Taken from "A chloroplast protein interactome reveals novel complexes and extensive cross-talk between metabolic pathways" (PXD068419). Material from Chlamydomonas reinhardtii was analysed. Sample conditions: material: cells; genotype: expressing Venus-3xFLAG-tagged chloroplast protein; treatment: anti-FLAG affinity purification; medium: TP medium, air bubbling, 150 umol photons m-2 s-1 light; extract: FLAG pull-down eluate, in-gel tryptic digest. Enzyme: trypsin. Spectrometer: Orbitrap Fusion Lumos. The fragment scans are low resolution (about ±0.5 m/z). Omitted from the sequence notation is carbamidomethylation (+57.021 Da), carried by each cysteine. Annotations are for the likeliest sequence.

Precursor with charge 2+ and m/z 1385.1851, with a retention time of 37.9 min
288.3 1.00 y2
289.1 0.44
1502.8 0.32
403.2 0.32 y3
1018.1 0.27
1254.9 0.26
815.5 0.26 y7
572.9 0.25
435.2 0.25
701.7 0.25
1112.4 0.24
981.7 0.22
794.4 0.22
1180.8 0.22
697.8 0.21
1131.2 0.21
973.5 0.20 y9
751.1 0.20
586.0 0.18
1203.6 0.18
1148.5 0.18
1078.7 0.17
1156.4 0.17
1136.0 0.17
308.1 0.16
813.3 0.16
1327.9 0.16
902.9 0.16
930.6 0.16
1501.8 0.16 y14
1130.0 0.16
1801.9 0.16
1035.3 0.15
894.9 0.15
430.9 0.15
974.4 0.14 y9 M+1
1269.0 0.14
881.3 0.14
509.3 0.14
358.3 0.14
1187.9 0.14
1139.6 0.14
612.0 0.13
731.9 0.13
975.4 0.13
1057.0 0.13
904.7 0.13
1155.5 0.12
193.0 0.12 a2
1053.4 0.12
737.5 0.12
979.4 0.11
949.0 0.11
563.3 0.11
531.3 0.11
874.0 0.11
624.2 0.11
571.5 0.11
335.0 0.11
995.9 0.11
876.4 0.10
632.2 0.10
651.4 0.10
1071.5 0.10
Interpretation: GYAGDM[Oxidation]TSAVALDTVVNDASSVLIDIR [60%]; other [40%]
Measured neutral mass: 2768.356 Da